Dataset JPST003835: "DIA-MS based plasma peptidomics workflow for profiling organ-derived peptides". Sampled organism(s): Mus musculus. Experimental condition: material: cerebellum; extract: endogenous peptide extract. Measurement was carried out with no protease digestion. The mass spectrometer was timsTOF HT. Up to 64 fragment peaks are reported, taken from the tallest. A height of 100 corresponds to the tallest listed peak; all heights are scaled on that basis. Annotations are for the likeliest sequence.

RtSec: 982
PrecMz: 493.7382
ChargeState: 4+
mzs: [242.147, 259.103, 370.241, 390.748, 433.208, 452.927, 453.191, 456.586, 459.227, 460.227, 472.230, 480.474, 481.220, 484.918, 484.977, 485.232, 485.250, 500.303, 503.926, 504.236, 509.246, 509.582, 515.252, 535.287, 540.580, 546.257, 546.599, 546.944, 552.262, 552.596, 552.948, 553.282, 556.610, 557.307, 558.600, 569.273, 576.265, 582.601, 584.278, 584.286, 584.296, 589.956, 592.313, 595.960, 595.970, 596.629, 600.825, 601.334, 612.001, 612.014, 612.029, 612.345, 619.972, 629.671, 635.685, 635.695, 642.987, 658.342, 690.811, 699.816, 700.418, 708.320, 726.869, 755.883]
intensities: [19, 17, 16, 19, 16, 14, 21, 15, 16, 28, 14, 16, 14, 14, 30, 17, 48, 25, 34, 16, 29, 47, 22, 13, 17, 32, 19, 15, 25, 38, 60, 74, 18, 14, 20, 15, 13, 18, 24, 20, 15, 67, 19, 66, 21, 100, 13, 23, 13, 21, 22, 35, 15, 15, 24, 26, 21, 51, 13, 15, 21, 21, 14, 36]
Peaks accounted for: 390.75: y6++, 557.31: y9++ +GFE, 600.83: y10++ +S, 658.34: y11++ +D, 726.87: y12++ +H, 484.92: y12+++, 503.93: y13+++ +G, 552.95: y14+++ +F, 595.96: y15+++ +E, 592.31: y10-NH3++, 553.28: y14+++ M+1
Rank 1: DAEFGHDSGFEVRHQKL [99%]
Molecular formula: C86H126N26O28
Theoretical neutral mass: 1970.9235 Da
Error: +0.1 ppm
Precursor neutral mass: 1970.924 Da
Order taken from the database: D1-A2, G9-E11, V12-L17